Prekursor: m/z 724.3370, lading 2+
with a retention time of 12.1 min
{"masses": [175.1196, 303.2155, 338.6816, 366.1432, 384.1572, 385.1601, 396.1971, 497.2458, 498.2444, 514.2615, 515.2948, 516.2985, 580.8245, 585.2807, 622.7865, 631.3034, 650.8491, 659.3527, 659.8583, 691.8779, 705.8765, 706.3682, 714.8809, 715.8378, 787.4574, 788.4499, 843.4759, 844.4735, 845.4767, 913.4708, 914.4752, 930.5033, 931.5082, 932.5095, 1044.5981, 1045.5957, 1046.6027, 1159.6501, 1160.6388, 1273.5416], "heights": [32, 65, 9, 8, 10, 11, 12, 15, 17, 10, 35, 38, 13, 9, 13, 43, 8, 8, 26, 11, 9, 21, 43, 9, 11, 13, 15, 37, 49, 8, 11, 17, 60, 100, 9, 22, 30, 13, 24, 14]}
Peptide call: ADQQVDDRVMDR [fairly high, 90%]
Mods: none
Precursor mass error: +5.0 ppm
Backbone bonds with an ion: 3 of 11
From protein: Large ribosomal subunit assembly factor BipA (typA, Q729W6)
Order taken from the database: A1-D2, Q3-D6, D7-D11
Peak annotations: 175.1196 (y1), 396.1971 (y6^2), 622.7865 (y10-NH3^2), 631.3034 (y10^2), 1273.5416 (b11)

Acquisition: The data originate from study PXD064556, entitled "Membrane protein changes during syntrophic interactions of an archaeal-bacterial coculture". Species in the dataset: Nitratidesulfovibrio vulgaris str. Hildenborough and Methanococcus maripaludis S2. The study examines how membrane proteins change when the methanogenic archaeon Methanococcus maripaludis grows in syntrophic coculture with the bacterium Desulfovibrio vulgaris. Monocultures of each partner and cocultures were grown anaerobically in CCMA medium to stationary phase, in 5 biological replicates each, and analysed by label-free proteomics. Sample details: material: whole cells; medium: CCMA medium, anaerobic, 37 °C; time: stationary phase. Cleaved with trypsin. Run on Orbitrap Exploris 480, fragmented with HCD.